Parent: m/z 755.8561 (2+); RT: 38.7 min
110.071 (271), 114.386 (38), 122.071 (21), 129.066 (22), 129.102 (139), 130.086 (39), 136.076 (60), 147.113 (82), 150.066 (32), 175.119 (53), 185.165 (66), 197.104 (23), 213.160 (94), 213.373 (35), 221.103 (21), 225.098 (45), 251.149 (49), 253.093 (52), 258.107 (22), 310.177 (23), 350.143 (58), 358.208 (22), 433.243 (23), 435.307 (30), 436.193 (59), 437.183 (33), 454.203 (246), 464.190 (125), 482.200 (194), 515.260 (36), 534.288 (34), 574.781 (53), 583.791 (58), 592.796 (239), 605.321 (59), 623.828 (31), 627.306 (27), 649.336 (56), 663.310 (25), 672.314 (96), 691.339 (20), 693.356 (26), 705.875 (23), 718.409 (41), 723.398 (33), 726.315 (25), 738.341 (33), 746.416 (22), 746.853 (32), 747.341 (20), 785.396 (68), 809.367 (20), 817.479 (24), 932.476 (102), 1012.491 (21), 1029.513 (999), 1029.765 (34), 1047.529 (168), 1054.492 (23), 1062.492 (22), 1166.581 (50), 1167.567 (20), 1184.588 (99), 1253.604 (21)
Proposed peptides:
* GAESHPFLGYNYR [0.99]
Modified residues: none; Elemental formula: C69H95N19O20; Error: -1.6 ppm; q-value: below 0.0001; From protein: L-glutamine--2-deoxy-scyllo-inosose aminotransferase KanB (CJ263_00045, A0A223V1F8); Measured neutral mass: 1509.698 Da; Order not fixed by the main ion series: G1-A2, P6-F7, G9-Y12
Peak labels:
  110.071 imm. H
  129.066 b2
  136.076 imm. Y
  175.119 y1
  197.104 internal SH-28
  225.098 internal SH
  258.107 b3
  454.203 a5
  464.190 b5-18
  482.200 b5
  515.260 y8(2+)
  583.791 y9(2+)
  627.306 y10(2+)
  672.314 y5
  726.315 b7
  746.853 parent-18(2+)
  747.341 parent-17(2+)
  785.396 y6
  1012.491 y8-17
  1029.513 y8
  1166.581 y9
  1253.604 y10

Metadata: Derived from Maribacter sp. MAR_2009_72. The protease here was trypsin. Acquired on Q Exactive HF with HCD.